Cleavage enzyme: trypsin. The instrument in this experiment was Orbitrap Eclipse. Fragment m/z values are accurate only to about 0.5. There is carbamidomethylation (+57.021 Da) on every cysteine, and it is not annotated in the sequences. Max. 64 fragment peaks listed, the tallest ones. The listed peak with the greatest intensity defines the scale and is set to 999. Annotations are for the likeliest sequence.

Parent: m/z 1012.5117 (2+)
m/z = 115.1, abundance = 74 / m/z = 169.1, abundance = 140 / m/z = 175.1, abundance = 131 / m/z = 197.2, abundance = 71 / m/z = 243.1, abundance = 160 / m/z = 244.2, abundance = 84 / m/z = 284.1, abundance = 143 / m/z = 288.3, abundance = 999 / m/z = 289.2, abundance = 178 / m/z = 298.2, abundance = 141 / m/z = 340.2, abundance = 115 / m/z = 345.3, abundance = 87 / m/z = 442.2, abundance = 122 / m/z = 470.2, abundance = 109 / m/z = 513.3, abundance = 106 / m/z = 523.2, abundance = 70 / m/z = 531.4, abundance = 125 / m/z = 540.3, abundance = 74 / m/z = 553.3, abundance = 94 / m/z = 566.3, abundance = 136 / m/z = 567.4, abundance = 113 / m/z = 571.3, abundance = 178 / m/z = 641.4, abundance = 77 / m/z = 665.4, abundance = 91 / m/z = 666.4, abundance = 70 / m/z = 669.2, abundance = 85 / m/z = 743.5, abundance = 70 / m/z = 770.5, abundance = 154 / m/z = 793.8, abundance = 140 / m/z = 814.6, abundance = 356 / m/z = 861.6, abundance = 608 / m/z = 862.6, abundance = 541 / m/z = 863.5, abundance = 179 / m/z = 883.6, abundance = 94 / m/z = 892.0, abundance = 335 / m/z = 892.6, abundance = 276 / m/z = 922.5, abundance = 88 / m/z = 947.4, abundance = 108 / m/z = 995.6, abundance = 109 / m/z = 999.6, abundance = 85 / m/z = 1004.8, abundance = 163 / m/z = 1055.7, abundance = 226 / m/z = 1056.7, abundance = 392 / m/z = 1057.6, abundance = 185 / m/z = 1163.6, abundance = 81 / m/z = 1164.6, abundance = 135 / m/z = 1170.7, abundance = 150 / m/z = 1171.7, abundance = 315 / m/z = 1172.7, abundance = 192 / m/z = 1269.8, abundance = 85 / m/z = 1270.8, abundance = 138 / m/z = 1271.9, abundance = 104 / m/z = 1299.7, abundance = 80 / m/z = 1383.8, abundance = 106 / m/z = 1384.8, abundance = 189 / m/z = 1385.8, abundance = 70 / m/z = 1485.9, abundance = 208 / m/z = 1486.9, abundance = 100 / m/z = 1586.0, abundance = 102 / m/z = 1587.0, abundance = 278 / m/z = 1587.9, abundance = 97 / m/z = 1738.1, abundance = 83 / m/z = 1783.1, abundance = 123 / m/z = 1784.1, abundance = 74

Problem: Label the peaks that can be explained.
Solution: {"y1": 175.1, "y2": 288.3, "y4": 566.3, "y5": 665.4, "y7": 861.6, "y9": 1055.7, "y10": 1170.7, "y11": 1269.8, "y12": 1383.8, "y14": 1586.0, "y14^2": 793.8, "b2": 115.1, "b3": 243.1, "b4": 340.2, "b6": 540.3, "b7": 641.4, "b12": 1163.6, "b6-NH3": 523.2}

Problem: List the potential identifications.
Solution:
1) GGQPVTTNVDGHPVVYDIR (confidence 0.99)

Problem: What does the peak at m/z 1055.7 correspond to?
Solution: The identity of the m/z 1055.7 peak is y9: the last 9 residues (GHPVVYDIR), charge 1+.

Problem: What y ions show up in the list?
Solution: y1, y2, y4, y5, y7, y9, y10, y11, y12 and y14.